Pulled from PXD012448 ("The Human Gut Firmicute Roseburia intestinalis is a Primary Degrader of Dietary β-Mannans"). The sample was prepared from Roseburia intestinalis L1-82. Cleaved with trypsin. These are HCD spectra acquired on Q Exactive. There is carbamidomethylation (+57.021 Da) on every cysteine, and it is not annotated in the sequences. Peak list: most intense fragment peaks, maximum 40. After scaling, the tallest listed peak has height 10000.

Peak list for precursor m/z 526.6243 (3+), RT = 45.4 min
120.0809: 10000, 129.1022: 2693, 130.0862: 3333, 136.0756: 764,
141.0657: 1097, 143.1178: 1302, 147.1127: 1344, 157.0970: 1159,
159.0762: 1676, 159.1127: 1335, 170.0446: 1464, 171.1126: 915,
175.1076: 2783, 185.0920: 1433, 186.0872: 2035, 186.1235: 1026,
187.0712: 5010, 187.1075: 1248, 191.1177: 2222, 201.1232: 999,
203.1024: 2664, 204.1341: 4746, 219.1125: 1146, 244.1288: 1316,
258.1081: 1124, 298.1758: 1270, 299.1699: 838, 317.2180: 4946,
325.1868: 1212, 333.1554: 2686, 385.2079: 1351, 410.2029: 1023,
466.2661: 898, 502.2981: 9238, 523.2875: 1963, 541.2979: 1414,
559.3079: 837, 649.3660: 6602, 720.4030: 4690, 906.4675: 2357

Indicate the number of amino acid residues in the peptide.
Residue count: 16.

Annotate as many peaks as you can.
147.1127 is y1 +K; 204.1341 is y2 +G; 317.2180 is y3 +L; 159.1127 is y3++; 502.2981 is y5 +GQ; 649.3660 is y6 +F; 325.1868 is y6++; 720.4030 is y7 +A; 906.4675 is y9 +GE; 203.1024 is b2 +TT; 559.3079 is b6; 129.1022 is y1-H2O; 130.0862 is y1-NH3; 186.1235 is y2-H2O; 187.1075 is y2-NH3; 185.0920 is b2-H2O; 298.1758 is b3-H2O; 385.2079 is b4-H2O; 541.2979 is b6-H2O; 175.1076 is a2; 143.1178 is int(GL-CO); 157.0970 is int(VG); 159.0762 is int(GE-CO); 171.1126 is int(GL); 186.0872 is int(GQ); 187.0712 is int(GE); 191.1177 is int(AF-CO); 201.1232 is int(IS); 219.1125 is int(AF); 244.1288 is int(SVG); 258.1081 is int(GEA); 299.1699 is int(GQL); 333.1554 is int(FGQ); 120.0809 is immonium F

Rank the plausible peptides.
#1 TTISVGLGEAFGQLGK: secure